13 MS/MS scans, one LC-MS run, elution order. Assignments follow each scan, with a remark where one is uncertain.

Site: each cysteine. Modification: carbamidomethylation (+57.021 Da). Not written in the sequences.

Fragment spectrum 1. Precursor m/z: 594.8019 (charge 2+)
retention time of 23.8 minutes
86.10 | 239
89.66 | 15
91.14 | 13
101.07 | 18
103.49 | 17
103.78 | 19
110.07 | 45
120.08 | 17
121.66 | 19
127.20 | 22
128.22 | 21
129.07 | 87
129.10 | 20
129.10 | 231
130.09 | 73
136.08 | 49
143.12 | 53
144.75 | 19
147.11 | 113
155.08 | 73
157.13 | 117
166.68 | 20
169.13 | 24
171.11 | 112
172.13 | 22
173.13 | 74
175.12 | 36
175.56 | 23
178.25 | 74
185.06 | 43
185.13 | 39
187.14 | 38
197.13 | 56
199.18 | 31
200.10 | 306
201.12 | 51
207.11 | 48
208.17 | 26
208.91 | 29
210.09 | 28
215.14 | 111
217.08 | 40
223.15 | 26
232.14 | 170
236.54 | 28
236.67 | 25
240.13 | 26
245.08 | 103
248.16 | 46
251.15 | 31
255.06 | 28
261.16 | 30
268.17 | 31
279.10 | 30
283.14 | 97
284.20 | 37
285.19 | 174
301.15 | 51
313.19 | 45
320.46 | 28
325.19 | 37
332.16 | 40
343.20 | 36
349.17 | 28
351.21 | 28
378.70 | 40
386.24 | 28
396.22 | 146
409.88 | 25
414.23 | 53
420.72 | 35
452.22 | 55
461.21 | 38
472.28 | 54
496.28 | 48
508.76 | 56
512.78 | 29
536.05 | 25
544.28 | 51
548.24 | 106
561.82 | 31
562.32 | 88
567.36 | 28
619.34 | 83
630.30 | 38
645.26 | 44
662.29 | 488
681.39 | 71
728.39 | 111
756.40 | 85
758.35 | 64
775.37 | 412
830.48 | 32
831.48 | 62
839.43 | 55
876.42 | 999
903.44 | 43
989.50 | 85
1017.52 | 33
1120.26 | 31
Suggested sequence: AGAITINSNN[+0.9840]GR (prob. 95%)
Modifications: deamidation on N10
Monoisotopic mass: 1187.5895 Da
Cleavages seen: 9 of 11
Ions assigned:
86.10 → imm. L/I
101.07 → a2
129.07 → b2
157.13 → AI-CO internal
175.12 → y1
185.13 → AI internal
187.14 → IT-CO internal
197.13 → IT-H2O internal
200.10 → b3
215.14 → IT internal
232.14 → y2
285.19 → a4
313.19 → b4
343.20 → GAIT internal
386.24 → a5
396.22 → b5-H2O
414.23 → b5
461.21 → y4
548.24 → y5
645.26 → y6-NH3
662.29 → y6
728.39 → b8
758.35 → y7-NH3
775.37 → y7
876.42 → y8
989.50 → y9

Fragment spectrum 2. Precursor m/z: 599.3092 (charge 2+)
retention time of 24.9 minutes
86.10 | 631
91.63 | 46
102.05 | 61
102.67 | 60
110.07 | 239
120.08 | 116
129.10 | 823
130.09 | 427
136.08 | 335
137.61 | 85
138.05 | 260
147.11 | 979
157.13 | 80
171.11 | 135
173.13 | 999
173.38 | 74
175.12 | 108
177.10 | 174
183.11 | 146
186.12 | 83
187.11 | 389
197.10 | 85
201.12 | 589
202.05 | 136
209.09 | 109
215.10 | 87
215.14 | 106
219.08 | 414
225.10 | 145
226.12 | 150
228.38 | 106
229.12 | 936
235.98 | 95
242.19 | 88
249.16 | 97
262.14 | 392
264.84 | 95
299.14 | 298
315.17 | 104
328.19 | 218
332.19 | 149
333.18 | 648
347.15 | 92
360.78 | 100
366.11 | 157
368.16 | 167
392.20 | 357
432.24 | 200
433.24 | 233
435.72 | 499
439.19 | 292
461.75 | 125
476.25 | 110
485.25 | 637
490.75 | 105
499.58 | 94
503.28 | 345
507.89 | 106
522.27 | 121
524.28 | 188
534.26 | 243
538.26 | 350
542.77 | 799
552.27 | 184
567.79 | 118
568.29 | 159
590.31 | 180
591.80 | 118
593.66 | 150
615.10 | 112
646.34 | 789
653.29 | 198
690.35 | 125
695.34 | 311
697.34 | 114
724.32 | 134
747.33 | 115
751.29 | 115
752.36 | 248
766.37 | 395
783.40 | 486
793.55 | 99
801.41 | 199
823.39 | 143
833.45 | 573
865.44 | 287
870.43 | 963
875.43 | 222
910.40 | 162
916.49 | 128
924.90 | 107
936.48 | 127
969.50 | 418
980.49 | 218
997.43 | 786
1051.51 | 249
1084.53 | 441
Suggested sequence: IDVSHE[+14.0157]AVADK (prob. 90%)
Modifications: methylation on E6
Monoisotopic mass: 1196.6037 Da
Cleavages seen: 10 of 10
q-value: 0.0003
Ions assigned:
86.10 → imm. L/I
110.07 → imm. H
129.10 → y1-H2O
130.09 → y1-NH3
147.11 → y1
171.11 → AV internal
187.11 → VS internal
197.10 → SH-CO internal
201.12 → a2
215.10 → DV internal
225.10 → SH internal
229.12 → b2
262.14 → y2
315.17 → y3-H2O
328.19 → b3
333.18 → y3
368.16 → SHE[+14.0157] internal
392.20 → y7²⁺
432.24 → y4
435.72 → y8²⁺
439.19 → DVSH internal
476.25 → y9-H2O²⁺
485.25 → y9²⁺
503.28 → y5
524.28 → a5
534.26 → b5-H2O
542.77 → y10²⁺
552.27 → b5
590.31 → precursor-H2O²⁺
646.34 → y6
695.34 → b6
766.37 → b7
783.40 → y7
865.44 → b8
870.43 → y8
936.48 → b9
969.50 → y9
1051.51 → b10
1084.53 → y10

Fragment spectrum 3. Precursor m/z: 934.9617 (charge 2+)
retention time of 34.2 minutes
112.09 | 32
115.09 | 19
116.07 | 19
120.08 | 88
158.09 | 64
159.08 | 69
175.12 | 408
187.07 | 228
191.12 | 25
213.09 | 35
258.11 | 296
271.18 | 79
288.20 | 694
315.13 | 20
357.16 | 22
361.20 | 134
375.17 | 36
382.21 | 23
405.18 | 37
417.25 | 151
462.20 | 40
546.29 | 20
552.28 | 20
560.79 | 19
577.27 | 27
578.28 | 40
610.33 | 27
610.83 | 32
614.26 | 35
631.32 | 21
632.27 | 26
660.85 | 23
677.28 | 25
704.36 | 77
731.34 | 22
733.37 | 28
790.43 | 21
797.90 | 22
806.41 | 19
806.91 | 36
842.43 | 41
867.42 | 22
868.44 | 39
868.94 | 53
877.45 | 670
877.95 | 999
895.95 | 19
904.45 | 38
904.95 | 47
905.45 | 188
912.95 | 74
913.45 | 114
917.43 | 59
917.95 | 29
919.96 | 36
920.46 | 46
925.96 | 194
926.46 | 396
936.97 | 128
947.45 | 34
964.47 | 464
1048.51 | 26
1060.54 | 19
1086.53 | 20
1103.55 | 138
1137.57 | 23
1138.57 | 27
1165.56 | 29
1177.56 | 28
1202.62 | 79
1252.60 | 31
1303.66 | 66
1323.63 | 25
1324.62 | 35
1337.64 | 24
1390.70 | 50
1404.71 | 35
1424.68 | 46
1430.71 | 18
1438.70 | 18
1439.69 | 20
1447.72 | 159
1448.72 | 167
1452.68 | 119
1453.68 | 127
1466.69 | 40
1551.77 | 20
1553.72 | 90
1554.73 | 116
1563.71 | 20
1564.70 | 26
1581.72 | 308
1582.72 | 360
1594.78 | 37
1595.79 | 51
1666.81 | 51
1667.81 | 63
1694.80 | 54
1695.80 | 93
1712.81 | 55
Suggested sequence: N[+0.9840]AAFGSTVRPYSAEELR (prob. 99%)
Modifications: deamidation on N1
Monoisotopic mass: 1867.9064 Da
Cleavages seen: 16 of 16
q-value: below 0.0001
Ions assigned:
112.09 → imm. R-NH3
120.08 → imm. F
158.09 → y1-NH3
159.08 → a2
175.12 → y1
187.07 → b2
258.11 → b3
271.18 → y2-NH3
288.20 → y2
405.18 → b4
417.25 → y3
462.20 → b5
546.29 → y4
552.28 → y9-NH3²⁺
560.79 → y9²⁺
610.33 → y10²⁺
610.83 → y10²⁺+i
632.27 → b7-H2O
660.85 → y11²⁺
677.28 → PYSAEE internal
704.36 → y6
731.34 → b8-H2O
797.90 → y14-NH3²⁺
806.41 → y14²⁺
806.91 → y14²⁺+i
867.42 → y7
868.44 → y16-H2O²⁺
868.94 → y16-H2O²⁺+i
877.45 → y16²⁺
877.95 → y16²⁺+i
905.45 → b9
925.96 → precursor-H2O²⁺
926.46 → precursor-NH3²⁺
947.45 → y8-NH3
964.47 → y8
1103.55 → y9-NH3
1137.57 → a11
1138.57 → a11+i
1165.56 → b11
1202.62 → y10-NH3
1252.60 → b12
1303.66 → y11-NH3
1323.63 → b13
1324.62 → b13+i
1390.70 → y12-NH3
1424.68 → a14
1447.72 → y13-NH3
1448.72 → y13-NH3+i
1452.68 → b14
1453.68 → b14+i
1553.72 → a15
1554.73 → a15+i
1563.71 → b15-H2O
1564.70 → b15-NH3
1581.72 → b15
1582.72 → b15+i
1594.78 → y14-NH3
1595.79 → y14-NH3+i
1666.81 → a16
1667.81 → a16+i
1694.80 → b16
1695.80 → b16+i

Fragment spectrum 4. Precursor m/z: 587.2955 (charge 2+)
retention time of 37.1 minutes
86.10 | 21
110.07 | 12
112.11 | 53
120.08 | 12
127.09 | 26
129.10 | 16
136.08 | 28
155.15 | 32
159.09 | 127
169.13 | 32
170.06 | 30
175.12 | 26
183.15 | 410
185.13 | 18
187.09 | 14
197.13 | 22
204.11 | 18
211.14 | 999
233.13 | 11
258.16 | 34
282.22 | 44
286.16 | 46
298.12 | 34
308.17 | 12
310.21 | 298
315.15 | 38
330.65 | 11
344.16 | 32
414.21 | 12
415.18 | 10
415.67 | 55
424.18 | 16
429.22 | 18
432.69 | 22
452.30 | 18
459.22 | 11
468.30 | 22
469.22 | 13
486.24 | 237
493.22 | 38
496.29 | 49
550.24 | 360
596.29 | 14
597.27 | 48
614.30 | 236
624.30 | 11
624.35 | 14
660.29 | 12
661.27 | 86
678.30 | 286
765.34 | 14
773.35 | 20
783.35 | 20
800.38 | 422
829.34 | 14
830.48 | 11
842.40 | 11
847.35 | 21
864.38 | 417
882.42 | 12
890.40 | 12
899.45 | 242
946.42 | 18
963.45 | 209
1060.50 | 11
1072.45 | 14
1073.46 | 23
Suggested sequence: [+26.0157]-LAVWQGGNM[+15.9949]R (prob. 70%)
Ions assigned:
86.10 → imm. L/I
112.11 → a1
159.09 → imm. W
175.12 → y1
183.15 → a2
211.14 → b2
258.16 → VW-CO internal
282.22 → a3
286.16 → VW internal
310.21 → b3
315.15 → WQ internal
414.21 → VWQ internal
424.18 → y7-NH3²⁺
429.22 → y4-CH4SO
432.69 → y7²⁺
468.30 → a4
486.24 → y5-CH4SO
493.22 → y4
496.29 → b4
550.24 → y5
614.30 → y6-CH4SO
624.35 → b5
661.27 → y6-NH3
678.30 → y6
800.38 → y7-CH4SO
847.35 → y7-NH3
864.38 → y7
899.45 → y8-CH4SO
946.42 → y8-NH3
963.45 → y8

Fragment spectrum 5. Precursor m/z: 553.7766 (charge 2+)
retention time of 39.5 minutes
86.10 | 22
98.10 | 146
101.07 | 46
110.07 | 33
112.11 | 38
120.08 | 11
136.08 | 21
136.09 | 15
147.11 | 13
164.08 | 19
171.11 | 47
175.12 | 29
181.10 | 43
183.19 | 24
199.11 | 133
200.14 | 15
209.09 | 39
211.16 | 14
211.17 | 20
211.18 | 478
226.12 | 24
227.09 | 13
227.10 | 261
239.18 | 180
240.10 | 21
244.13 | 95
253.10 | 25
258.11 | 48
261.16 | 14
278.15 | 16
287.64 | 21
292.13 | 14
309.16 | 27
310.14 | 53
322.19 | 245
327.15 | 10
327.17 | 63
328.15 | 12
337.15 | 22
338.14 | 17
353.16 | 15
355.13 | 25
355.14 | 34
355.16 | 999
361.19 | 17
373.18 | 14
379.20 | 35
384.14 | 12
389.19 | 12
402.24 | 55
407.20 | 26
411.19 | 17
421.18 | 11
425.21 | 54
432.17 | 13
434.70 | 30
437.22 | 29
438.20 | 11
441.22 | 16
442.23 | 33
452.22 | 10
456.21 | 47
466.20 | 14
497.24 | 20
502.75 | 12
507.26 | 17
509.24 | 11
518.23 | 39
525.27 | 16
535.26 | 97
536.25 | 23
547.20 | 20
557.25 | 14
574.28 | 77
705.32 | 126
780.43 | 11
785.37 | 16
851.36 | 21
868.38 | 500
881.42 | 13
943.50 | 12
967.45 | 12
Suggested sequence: [+26.0157]-LVYMHDFR (prob. 75%)
Ions assigned:
86.10 → imm. L/I
110.07 → imm. H
112.11 → a1
120.08 → imm. F
136.08 → imm. Y
175.12 → y1
211.18 → a2
239.18 → b2
287.64 → y4²⁺
322.19 → y2
353.16 → y5²⁺
384.14 → MHD internal
402.24 → b3
432.17 → YMH internal
434.70 → y6²⁺
437.22 → y3
547.20 → YMHD internal
557.25 → y4-NH3
574.28 → y4
705.32 → y5
785.37 → b6
851.36 → y6-NH3
868.38 → y6
967.45 → y7

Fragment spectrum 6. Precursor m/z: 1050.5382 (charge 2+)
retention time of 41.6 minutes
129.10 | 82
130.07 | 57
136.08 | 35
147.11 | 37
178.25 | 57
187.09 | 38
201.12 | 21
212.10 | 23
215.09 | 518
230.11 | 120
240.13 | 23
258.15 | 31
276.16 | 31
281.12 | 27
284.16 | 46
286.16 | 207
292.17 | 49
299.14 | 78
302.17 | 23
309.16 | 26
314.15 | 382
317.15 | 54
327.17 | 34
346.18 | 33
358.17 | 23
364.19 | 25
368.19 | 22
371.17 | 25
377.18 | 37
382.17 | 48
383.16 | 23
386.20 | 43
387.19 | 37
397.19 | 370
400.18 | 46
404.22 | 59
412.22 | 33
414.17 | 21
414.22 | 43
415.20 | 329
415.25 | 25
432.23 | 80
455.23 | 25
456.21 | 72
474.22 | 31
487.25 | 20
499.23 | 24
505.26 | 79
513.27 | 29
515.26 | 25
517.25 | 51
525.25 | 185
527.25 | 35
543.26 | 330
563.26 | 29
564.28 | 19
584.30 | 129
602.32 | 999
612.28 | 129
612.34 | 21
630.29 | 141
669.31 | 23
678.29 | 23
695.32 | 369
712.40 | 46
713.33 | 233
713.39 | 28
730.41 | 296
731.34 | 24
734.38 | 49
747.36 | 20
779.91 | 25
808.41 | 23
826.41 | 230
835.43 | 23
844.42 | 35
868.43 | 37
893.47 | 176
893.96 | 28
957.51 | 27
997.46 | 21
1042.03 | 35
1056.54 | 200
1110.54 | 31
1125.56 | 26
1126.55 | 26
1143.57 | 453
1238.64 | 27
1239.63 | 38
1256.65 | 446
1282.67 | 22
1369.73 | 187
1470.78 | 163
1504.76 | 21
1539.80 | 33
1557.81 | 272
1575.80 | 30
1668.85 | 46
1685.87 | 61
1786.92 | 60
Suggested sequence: [+26.0157]-MGVTQSTILSYYKPTQEK (prob. 90%)
Modifications: an acetaldehyde adduct on the N-terminus
Monoisotopic mass: 2099.0609 Da
Cleavages seen: 16 of 17
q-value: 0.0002
Ions assigned:
129.10 → y1-H2O
130.07 → a1
136.08 → imm. Y
147.11 → y1
187.09 → a2
201.12 → VT internal
212.10 → TQ-H2O internal
215.09 → b2
230.11 → TQ internal
258.15 → y2-H2O
276.16 → y2
284.16 → STI-H2O internal
286.16 → a3
292.17 → YK internal
299.14 → TQS-H2O internal
302.17 → STI internal
309.16 → PTQ-H2O internal
314.15 → b3
317.15 → TQS internal
327.17 → PTQ internal
346.18 → LSY-H2O internal
364.19 → LSY internal
386.20 → y3-H2O
387.19 → y3-NH3
397.19 → b4-H2O
404.22 → y3
414.17 → SYY internal
415.20 → b4
455.23 → YYK internal
456.21 → PTQE internal
487.25 → y4-H2O
505.26 → y4
525.25 → b5-H2O
527.25 → LSYY internal
543.26 → b5
584.30 → y5-H2O
602.32 → y5
612.28 → b6-H2O
630.29 → b6
712.40 → y6-H2O
713.33 → b7-H2O
730.41 → y6
731.34 → b7
826.41 → b8-H2O
844.42 → b8
893.47 → y7
893.96 → y15²⁺
957.51 → b9
1042.03 → precursor-NH3²⁺
1056.54 → y8
1125.56 → y9-H2O
1126.55 → y9-NH3
1143.57 → y9
1238.64 → y10-H2O
1239.63 → y10-NH3
1256.65 → y10
1369.73 → y11
1470.78 → y12
1539.80 → y13-H2O
1557.81 → y13
1668.85 → y14-NH3
1685.87 → y14
1786.92 → y15

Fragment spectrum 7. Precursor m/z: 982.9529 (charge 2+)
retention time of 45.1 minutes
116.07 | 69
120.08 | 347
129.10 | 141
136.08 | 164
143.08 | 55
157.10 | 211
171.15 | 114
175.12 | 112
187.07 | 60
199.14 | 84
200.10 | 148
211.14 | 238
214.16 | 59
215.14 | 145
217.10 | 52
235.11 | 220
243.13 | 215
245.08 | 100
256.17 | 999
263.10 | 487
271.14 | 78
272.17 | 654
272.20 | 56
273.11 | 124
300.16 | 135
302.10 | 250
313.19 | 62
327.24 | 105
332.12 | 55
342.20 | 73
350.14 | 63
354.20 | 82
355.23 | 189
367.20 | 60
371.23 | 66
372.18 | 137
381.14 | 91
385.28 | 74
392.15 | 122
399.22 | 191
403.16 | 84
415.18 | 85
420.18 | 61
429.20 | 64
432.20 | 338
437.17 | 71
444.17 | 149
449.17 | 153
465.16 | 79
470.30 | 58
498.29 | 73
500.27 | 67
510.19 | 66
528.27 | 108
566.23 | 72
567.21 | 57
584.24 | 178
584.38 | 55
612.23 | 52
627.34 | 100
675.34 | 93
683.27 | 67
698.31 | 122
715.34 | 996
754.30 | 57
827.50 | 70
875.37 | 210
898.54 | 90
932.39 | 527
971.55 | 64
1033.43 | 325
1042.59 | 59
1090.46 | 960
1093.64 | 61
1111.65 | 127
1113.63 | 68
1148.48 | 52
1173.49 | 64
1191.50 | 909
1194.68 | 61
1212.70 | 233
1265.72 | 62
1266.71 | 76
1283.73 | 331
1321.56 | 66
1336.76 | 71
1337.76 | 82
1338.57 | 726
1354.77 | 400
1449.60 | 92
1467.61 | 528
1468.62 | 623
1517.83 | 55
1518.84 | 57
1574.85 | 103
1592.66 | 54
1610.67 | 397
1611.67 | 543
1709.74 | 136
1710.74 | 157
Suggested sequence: GVVVE[+14.0157]EFTGTGCPWCPR (prob. 90%)
Modifications: methylation on E5
Monoisotopic mass: 1963.8921 Da
Cleavages seen: 14 of 16
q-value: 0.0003
Ions assigned:
120.08 → imm. F
129.10 → a2
157.10 → b2
171.15 → VV-CO internal
175.12 → y1
199.14 → VV internal
215.14 → VE[+14.0157]-CO internal
243.13 → VE[+14.0157] internal
256.17 → b3
272.17 → y2
273.11 → E[+14.0157]E internal
327.24 → a4
342.20 → VVE[+14.0157] internal
355.23 → b4
372.18 → VE[+14.0157]E internal
415.18 → y3-NH3
420.18 → E[+14.0157]EF internal
432.20 → y3
444.17 → CPW internal
470.30 → a5
498.29 → b5
627.34 → b6
698.31 → y5-NH3
715.34 → y5
875.37 → y6
932.39 → y7
1033.43 → y8
1090.46 → y9
1173.49 → y10-H2O
1191.50 → y10
1338.57 → y11
1449.60 → y12-H2O
1467.61 → y12
1468.62 → y12+i
1592.66 → y13-H2O
1610.67 → y13
1611.67 → y13+i
1709.74 → y14
1710.74 → y14+i

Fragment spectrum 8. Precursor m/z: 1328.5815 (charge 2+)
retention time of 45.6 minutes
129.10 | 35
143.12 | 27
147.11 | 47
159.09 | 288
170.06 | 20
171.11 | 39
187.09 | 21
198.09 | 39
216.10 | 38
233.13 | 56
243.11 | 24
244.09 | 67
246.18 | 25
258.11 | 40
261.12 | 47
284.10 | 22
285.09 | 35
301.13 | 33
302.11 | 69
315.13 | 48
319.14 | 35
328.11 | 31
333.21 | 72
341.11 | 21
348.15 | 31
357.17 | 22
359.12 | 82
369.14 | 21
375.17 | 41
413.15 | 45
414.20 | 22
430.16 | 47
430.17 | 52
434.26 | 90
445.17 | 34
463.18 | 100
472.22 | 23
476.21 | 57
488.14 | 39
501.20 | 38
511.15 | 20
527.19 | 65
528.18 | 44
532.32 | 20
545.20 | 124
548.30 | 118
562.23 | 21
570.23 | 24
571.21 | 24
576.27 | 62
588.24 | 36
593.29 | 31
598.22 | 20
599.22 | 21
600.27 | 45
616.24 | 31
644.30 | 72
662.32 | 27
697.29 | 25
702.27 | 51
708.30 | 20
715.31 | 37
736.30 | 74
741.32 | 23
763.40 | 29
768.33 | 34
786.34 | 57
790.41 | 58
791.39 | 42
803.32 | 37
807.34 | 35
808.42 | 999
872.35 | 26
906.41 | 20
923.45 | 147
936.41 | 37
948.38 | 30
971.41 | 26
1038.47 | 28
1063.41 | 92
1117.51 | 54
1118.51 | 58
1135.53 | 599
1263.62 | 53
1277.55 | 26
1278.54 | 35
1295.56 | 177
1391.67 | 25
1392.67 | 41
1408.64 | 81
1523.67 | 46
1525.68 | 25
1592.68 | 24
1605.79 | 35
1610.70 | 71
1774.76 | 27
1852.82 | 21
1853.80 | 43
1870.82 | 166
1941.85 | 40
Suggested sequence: AVWN[+0.9840]QDAPYSDLCPDDPYNTSVK (prob. 95%)
Modifications: deamidation on N4
Monoisotopic mass: 2655.1435 Da
Cleavages seen: 17 of 22
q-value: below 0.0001
Ions assigned:
129.10 → y1-H2O
143.12 → a2
147.11 → y1
159.09 → imm. W
171.11 → b2
198.09 → NT-H2O internal
216.10 → NT internal
233.13 → PY-CO internal
244.09 → N[+0.9840]Q internal
246.18 → y2
261.12 → PY internal
302.11 → WN[+0.9840] internal
315.13 → QDA internal
328.11 → PDD internal
333.21 → y3
348.15 → PYS internal
359.12 → N[+0.9840]QD internal
375.17 → PYN internal
430.17 → WN[+0.9840]Q internal
434.26 → y4
463.18 → PYSD internal
472.22 → b4
476.21 → PYNT internal
488.14 → CPDD internal
545.20 → WN[+0.9840]QD internal
548.30 → y5
576.27 → PYSDL internal
662.32 → PYNTSV internal
697.29 → b6-H2O
702.27 → PDDPYN internal
715.31 → b6
736.30 → PYSDLC internal
768.33 → b7-H2O
786.34 → b7
790.41 → y7-H2O
791.39 → y7-NH3
808.42 → y7
906.41 → y8-NH3
923.45 → y8
1038.47 → y9
1117.51 → y10-H2O
1118.51 → y10-NH3
1135.53 → y10
1277.55 → y11-H2O
1278.54 → y11-NH3
1295.56 → y11
1408.64 → y12
1523.67 → y13
1592.68 → y14-H2O
1610.70 → y14
1852.82 → y16-H2O
1853.80 → y16-NH3
1870.82 → y16
1941.85 → y17

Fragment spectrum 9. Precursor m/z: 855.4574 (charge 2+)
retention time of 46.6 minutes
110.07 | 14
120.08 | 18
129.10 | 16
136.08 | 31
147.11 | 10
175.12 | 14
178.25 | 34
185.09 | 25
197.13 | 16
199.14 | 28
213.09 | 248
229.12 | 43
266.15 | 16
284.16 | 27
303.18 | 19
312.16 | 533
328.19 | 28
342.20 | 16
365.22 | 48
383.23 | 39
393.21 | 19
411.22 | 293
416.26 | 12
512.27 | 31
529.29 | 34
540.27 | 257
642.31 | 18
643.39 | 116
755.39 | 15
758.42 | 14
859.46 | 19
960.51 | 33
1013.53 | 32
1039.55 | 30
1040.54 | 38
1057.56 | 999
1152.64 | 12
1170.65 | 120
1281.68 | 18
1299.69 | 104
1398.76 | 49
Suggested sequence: [+26.0157]-ADVVEIPTTDVQLGAR (prob. 90%)
Modifications: an acetaldehyde adduct on the N-terminus
Monoisotopic mass: 1708.8996 Da
Cleavages seen: 12 of 15
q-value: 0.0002
Ions assigned:
175.12 → y1
185.09 → a2
199.14 → VV internal
213.09 → b2
229.12 → VE internal
284.16 → a3
303.18 → y3
312.16 → b3
328.19 → VVE internal
342.20 → VEI internal
383.23 → a4
393.21 → b4-H2O
411.22 → b4
416.26 → y4
512.27 → a5
529.29 → y10²⁺
540.27 → b5
642.31 → PTTDVQ internal
643.39 → y6
758.42 → y7
859.46 → y8
960.51 → y9
1039.55 → y10-H2O
1040.54 → y10-NH3
1057.56 → y10
1152.64 → y11-H2O
1170.65 → y11
1281.68 → y12-H2O
1299.69 → y12
1398.76 → y13

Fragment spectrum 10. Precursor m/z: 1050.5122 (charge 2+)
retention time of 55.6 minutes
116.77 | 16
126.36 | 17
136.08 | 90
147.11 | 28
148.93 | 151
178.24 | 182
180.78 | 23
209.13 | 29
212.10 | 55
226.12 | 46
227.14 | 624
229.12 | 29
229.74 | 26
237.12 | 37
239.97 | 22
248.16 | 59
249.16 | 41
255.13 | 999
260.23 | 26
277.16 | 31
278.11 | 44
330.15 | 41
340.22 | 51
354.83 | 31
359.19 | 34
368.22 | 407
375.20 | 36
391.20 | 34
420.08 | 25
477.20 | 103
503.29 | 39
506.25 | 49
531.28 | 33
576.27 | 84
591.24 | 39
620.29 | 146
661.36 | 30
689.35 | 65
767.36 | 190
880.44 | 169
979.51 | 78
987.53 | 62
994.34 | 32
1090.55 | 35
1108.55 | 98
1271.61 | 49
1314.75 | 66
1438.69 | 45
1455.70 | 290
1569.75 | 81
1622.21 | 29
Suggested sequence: [+26.0157]-EVLYNPSYEVLFNEETK (prob. 90%)
Modifications: an acetaldehyde adduct on the N-terminus
Monoisotopic mass: 2099.0099 Da
Cleavages seen: 13 of 16
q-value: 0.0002
Taxon: Prevotella intermedia
Ions assigned:
136.08 → imm. Y
147.11 → y1
212.10 → NP internal
227.14 → a2
229.12 → EV internal
237.12 → b2-H2O
248.16 → y2
249.16 → LY-CO internal
255.13 → b2
277.16 → LY internal
278.11 → YN internal
340.22 → a3
359.19 → y3-H2O
368.22 → b3
375.20 → LFN internal
391.20 → LYN internal
477.20 → PSYE internal
503.29 → a4
506.25 → y4
531.28 → b4
576.27 → PSYEV internal
620.29 → y5
689.35 → PSYEVL internal
767.36 → y6
880.44 → y7
979.51 → y8
1090.55 → y9-H2O
1108.55 → y9
1271.61 → y10
1438.69 → y12-NH3
1455.70 → y12
1569.75 → y13

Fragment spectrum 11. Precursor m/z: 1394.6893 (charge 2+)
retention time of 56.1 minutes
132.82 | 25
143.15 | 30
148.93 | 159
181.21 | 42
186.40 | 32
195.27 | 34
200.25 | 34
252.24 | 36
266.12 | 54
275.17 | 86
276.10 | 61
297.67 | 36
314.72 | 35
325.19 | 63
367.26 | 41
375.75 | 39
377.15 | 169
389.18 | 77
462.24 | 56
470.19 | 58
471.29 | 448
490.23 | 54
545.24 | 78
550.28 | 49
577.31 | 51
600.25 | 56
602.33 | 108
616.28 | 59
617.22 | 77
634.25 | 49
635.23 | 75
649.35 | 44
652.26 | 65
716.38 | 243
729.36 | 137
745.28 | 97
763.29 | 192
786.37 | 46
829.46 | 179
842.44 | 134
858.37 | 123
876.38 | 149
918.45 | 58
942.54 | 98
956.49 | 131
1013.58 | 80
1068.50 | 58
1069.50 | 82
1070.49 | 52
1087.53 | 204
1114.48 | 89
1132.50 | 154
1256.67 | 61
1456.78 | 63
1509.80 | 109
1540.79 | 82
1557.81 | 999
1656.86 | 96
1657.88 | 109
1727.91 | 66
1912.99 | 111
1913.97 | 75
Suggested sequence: N[+0.9840]DGVTM[+15.9949]QIGQAVPGFNEALLNMPVGAK (prob. 98%)
Modifications: deamidation on N1 and oxidation on M6
Monoisotopic mass: 2787.3572 Da
Cleavages seen: 14 of 26
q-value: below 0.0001
Ions assigned:
275.17 → y3
276.10 → M[+15.9949]Q internal
325.19 → AVPG internal
377.15 → TM[+15.9949]Q internal
389.18 → M[+15.9949]QI internal
470.19 → b5-H2O
471.29 → y5
490.23 → TM[+15.9949]QI internal
545.24 → PGFNE internal
602.33 → y6
616.28 → PGFNEA internal
617.22 → b6-H2O
635.23 → b6
716.38 → y7
745.28 → b7-H2O
763.29 → b7
829.46 → y8
858.37 → b8-H2O
876.38 → b8
942.54 → y9
1013.58 → y10
1068.50 → b11-CH4SO
1114.48 → b11-H2O
1132.50 → b11
1256.67 → y12
1540.79 → y15-NH3
1557.81 → y15
1727.91 → y17
1912.99 → y19

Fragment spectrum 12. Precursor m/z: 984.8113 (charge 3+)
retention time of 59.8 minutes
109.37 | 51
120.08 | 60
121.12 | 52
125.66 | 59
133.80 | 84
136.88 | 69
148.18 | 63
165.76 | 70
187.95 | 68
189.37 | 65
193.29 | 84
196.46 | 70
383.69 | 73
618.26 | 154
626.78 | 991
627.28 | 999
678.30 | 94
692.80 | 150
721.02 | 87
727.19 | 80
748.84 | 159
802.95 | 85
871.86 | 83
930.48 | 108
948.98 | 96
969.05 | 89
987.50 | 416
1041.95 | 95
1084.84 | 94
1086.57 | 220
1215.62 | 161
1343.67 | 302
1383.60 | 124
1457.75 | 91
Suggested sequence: no peptide assigned

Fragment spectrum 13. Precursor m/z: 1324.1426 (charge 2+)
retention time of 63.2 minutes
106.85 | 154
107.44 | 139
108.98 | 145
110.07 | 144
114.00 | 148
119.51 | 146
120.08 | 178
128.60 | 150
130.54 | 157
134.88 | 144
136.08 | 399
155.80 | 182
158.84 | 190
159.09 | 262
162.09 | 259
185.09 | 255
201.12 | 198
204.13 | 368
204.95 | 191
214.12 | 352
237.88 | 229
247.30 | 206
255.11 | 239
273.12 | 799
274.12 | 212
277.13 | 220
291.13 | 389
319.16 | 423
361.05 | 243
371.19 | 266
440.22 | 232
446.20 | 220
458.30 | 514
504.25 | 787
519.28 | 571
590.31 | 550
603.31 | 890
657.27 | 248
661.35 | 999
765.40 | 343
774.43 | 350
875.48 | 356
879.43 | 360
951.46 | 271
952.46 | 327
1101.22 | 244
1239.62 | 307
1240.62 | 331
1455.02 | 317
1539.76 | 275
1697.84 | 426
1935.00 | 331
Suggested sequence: [+42.0106]-FTVNVSNFGTADINSYTLAASIDGK (prob. 90%)
Modifications: acetylation on the N-terminus
Monoisotopic mass: 2646.2813 Da
Cleavages seen: 12 of 24
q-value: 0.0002
Ions assigned:
120.08 → imm. F
136.08 → imm. Y
162.09 → a1
201.12 → TV internal
204.13 → y2
214.12 → VN internal
273.12 → b2-H2O
291.13 → b2
319.16 → y3
504.25 → b4
519.28 → y5
590.31 → y6
603.31 → b5
661.35 → y7
774.43 → y8
875.48 → y9
951.46 → b8
952.46 → b8+i
1239.62 → y12
1240.62 → y12+i

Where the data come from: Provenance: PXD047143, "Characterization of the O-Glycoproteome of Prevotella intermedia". Biological source: Prevotella intermedia ATCC 25611 = DSM 20706. The sample: strain: ATCC 25611. Enzyme: trypsin. Instrument used: Orbitrap Fusion Lumos.